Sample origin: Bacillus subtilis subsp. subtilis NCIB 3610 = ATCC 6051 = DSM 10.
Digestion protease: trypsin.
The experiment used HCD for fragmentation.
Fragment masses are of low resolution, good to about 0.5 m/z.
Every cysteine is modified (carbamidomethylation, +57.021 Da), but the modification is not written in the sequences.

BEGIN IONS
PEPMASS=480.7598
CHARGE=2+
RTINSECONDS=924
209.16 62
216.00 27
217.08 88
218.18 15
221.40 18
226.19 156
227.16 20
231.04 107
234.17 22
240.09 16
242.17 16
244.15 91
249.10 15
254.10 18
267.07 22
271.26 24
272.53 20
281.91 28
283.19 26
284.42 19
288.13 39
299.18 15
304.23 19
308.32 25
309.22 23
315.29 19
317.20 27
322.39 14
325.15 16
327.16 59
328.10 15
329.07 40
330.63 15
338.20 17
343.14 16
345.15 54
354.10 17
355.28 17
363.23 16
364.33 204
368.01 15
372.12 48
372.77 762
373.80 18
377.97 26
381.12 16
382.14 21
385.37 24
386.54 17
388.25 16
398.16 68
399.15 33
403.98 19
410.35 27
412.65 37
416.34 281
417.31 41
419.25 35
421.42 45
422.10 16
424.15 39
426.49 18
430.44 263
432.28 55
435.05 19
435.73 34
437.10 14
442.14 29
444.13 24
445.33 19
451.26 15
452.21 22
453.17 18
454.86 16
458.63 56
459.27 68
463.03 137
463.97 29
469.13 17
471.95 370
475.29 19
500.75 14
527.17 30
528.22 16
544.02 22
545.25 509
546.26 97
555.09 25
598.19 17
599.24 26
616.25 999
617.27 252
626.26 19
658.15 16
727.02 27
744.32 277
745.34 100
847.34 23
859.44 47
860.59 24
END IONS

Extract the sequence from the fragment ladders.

Converting the precursor at m/z 480.7598 (2+) to neutral mass gives 959.505 Da.

In the y series, reading runs from the C-terminus and begins at water plus a proton (19.018):
y2 288.13: +269.11 = maybe L/I + R; order not shown
y3 416.34: +128.21 = K/Q
y4 545.25: +128.91 = E
y5 616.25: +71.00 = A
y6 744.32: +128.07 = K/Q
y7 859.44: +115.12 = D
From the end of the y ladder to the whole peptide (MH+): 101.07 = T

The b-ion series, read from the N-terminus, with a start of 1.007 (one proton):
b2 217.08: +216.07 = maybe D + T, or E + S; order not shown
b3 345.15: +128.07 = K/Q

Reading, N- to C-terminus: TD(K/Q)AE(K/Q)[269.11] (unresolved stretches are given as masses).

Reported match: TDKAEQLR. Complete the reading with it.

Gap 269.11 -> LR (269.185)
The whole peptide comes to 959.504 Da, against 959.505 measured.

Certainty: 99%
Ion assignments:
y2 288.13
y3 416.34
y4 545.25
y5 616.25
y6 744.32
y6^2+ 372.77
y7 859.44
y7^2+ 430.44
b2 217.08
b3 345.15
b3-H2O 327.16
a3 317.20
p-H2O^2+ 471.95
y3 iso1 417.31
y4 iso1 546.26
y5 iso1 617.27
y6 iso1 745.34
y7 iso1 860.59